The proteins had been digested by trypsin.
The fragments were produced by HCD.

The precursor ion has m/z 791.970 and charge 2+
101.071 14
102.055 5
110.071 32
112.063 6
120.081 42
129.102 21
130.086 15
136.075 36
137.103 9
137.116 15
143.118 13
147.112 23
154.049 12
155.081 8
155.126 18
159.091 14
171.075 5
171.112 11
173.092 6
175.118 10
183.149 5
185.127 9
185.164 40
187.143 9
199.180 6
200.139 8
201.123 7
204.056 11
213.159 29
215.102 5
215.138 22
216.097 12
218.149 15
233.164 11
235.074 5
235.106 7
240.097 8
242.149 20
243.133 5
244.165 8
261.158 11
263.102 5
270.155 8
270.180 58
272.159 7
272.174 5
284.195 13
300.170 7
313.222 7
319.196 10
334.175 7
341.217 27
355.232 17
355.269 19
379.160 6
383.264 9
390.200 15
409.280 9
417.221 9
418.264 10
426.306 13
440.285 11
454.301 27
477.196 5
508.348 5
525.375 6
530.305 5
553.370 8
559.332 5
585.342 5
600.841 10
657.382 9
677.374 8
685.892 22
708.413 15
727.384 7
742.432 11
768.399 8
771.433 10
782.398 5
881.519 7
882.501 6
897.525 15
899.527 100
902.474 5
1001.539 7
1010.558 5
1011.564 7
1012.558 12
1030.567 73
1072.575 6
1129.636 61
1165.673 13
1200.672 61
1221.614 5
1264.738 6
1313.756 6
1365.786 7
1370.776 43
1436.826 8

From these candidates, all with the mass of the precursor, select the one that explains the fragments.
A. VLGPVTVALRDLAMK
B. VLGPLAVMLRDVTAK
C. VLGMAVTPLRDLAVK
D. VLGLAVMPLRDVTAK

Candidate D. Matched b and y ions per candidate: 10 for A, 15 for B, 10 for C and 23 for D.

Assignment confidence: 0.99
Ions assigned:
129.10	y1-H2O
130.09	y1-NH3
143.12	int LG-CO
147.11	y1
155.08	int TA-H2O
171.11	int LG
173.09	int TA
185.13	int LA
185.16	a2
200.14	y2-H2O
201.12	y2-NH3
213.16	b2
215.10	int DV
218.15	y2
242.15	int GLA
270.18	b3
272.16	int VTA
284.20	int LGL
319.20	y3
341.22	int GLAV
355.23	int LGLA
355.27	a4
383.26	b4
418.26	y4
426.31	a5
454.30	b5
525.38	a6
553.37	b6
600.84	y11++
657.38	y12++
677.37	y13-NH3++
685.89	y13++
742.43	y14++
881.52	y8-H2O
882.50	y8-NH3
899.53	y8
1012.56	y9-H2O
1030.57	y9
1129.64	y10
1165.67	b11
1200.67	y11
1264.74	b12
1313.76	y12
1365.79	b13
1370.78	y13
1436.83	b14